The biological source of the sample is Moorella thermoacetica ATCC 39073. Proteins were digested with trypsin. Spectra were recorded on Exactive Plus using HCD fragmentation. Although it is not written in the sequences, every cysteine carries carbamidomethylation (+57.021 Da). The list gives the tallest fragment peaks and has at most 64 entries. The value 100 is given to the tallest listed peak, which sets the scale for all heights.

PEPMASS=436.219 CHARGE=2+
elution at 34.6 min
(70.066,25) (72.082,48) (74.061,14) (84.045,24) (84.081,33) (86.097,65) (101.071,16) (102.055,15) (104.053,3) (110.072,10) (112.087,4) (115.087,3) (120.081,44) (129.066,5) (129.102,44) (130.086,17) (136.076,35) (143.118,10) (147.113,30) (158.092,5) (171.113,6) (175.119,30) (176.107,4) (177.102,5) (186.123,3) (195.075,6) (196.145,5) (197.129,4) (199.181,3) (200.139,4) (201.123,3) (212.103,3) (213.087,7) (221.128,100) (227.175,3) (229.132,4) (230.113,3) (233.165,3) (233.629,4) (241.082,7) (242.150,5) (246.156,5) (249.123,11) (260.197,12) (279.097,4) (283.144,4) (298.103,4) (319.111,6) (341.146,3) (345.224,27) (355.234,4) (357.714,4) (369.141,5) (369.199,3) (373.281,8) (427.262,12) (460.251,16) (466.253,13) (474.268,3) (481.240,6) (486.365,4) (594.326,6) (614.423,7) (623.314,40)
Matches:
1. TFYDVAR	99%
Explained intensity: 46% | Protein: Isocitrate dehydrogenase (NADP) (Moth_0993, Q2RJT1) | Residues: 186-192 | Species: Moorella thermoacetica | Neutral mass: 870.423 Da
Peak annotations:
175.12 → y_1 +R
246.16 → y_2 +A
345.22 → y_3 +V
460.25 → y_4 +D
623.31 → y_5 +Y
249.12 → b_2 +TF
158.09 → y_1-NH3
229.13 → y_2-NH3
74.06 → a_1
221.13 → a_2
143.12 → internal VA-CO
171.11 → internal VA
279.10 → internal YD
72.08 → imm V
112.09 → imm R-NH3
120.08 → imm F
136.08 → imm Y